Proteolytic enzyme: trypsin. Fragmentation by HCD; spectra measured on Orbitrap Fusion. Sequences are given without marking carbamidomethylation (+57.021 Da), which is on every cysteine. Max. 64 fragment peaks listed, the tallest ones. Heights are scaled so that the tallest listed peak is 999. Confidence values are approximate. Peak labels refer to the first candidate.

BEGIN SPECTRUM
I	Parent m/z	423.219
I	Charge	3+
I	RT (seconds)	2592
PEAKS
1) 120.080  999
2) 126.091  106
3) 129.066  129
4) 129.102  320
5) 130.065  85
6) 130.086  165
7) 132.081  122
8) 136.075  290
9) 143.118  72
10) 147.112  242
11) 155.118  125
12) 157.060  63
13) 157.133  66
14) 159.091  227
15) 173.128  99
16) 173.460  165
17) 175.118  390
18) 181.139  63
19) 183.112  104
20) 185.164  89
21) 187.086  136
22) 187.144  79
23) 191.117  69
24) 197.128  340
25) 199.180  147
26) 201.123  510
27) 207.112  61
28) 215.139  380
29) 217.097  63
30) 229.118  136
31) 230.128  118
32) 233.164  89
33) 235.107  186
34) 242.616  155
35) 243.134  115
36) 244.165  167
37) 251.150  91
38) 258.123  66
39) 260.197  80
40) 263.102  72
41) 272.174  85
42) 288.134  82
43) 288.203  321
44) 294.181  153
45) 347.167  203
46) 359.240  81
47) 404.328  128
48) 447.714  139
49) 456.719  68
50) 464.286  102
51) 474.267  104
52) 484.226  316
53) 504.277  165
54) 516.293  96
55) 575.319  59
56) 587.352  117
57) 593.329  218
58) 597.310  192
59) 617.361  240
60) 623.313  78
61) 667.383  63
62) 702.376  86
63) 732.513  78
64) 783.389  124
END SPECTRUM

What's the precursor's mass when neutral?
1266.635 Da, which is the difference m/z − 1.00728 multiplied by 3.

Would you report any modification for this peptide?
No, none.

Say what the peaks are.
175.12 y1 +R
347.17 y3 +GD
484.23 y4 +H
242.62 y4(2+)
597.31 y5 +L
783.39 y6 +W
456.72 y7(2+) +E
243.13 b2 +EI
447.71 y7-H2O(2+)
215.14 a2
159.09 Imm-W

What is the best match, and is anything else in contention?
- EIIEWLHGDR 99%

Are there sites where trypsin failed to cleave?
Count: 0.